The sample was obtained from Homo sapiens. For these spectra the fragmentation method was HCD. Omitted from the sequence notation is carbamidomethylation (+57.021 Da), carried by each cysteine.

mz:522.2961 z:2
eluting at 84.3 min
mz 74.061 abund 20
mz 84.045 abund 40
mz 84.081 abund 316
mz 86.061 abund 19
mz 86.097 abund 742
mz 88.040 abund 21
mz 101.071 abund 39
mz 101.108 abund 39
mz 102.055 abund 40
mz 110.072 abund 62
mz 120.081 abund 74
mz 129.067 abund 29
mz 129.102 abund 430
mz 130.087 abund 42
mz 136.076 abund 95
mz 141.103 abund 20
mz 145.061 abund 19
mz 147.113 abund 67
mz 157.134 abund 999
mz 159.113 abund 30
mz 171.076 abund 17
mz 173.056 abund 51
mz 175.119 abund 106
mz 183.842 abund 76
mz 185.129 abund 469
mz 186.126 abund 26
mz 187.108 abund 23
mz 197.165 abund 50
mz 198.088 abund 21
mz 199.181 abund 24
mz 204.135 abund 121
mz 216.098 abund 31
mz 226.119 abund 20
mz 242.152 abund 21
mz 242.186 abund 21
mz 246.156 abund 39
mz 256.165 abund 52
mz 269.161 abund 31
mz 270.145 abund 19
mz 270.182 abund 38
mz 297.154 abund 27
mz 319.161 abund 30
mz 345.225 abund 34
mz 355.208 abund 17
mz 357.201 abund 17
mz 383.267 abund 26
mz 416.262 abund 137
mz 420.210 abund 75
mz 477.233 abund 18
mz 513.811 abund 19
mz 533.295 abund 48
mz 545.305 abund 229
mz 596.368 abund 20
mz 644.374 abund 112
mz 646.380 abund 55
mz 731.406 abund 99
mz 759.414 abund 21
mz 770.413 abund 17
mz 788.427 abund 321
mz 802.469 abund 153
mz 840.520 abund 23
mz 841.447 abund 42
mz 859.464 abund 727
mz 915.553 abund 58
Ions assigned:
- 175.119: y1
- 246.156: y2
- 345.225: y3
- 416.262: y4
- 545.305: y5
- 644.374: y6
- 731.406: y7
- 788.427: y8
- 859.464: y9
- 185.129: b2
- 256.165: b3
- 357.201: y7-H2O++
- 770.413: y8-H2O
- 841.447: y9-H2O
- 157.134: a2
- 101.071: AG-CO internal
- 129.067: AG internal
- 145.061: GS internal
- 159.113: SV-CO internal
- 187.108: SV internal
- 198.088: AGS-H2O internal
- 216.098: AGS internal
- 242.152: IAG internal
- 84.045: imm. E-H2O
- 86.097: imm. L/I
- 102.055: imm. E
Proposed sequence: AIAGSVEAVAR, 99%
PTMs: none
Elemental formula: C44H78N14O15
Calculated mass: 1042.5771 Da
Share of listed intensity explained: 66%
Protein: Phospholysine phosphohistidine inorganic pyrophosphate phosphatase (LHPP, Q9H008)
Observed mass: 1042.578 Da
Residues whose order the peaks leave open: A1-I2